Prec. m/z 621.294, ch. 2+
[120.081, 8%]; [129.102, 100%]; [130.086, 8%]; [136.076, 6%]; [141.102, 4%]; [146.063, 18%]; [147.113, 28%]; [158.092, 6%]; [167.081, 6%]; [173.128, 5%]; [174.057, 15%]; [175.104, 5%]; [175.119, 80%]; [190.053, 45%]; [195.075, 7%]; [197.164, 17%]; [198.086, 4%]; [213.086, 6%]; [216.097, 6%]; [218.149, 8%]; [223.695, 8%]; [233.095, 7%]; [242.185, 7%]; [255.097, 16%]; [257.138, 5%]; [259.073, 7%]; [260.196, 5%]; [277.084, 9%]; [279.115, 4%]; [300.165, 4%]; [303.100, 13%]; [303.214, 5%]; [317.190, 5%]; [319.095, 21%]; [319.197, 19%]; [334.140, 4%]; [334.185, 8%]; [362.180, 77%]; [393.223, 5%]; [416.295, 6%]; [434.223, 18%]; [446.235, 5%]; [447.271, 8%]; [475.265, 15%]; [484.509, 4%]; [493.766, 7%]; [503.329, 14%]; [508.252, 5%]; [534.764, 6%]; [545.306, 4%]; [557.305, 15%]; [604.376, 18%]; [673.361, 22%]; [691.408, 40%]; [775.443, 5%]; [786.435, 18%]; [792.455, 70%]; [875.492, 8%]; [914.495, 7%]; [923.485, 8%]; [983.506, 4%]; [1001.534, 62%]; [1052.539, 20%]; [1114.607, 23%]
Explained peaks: 175.12 -> y1 +R | 303.21 -> y2 +K | 416.30 -> y3 +L | 503.33 -> y4 +S | 604.38 -> y5 +T | 691.41 -> y6 +S | 792.46 -> y7 +T | 1052.54 -> y9 +EM | 190.05 -> b1 +[+42.0106]-M[+15.9949] | 319.10 -> b2 +E | 158.09 -> y1-NH3 | 255.10 -> b2-CH4SO
Candidate: [+42.0106]-M[+15.9949]EMTSTSLKR (confidence 0.95)
Mods: acetylation on the N-terminus and oxidation on M1
Chemical formula: C49H88N14O19S2
Matched intensity: 33%
Bond coverage: 9 of 9
Organism: Mus musculus
Precursor neutral mass: 1240.573 Da
Residues whose order the peaks leave open: none
Further peaks fit a co-eluting peptide: KLSQLQVEAAR (2+), giving 242.19 -> b2 | 317.19 -> y3 | 446.24 -> y4 | 545.31 -> y5 | 673.36 -> y6 | 1001.53 -> y9

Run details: Sample species: Mus musculus. Experimental condition: material: male germ cells; fraction: fraction 3. Digest: trypsin. MS2 spectra: HCD, acquired on Q Exactive HF.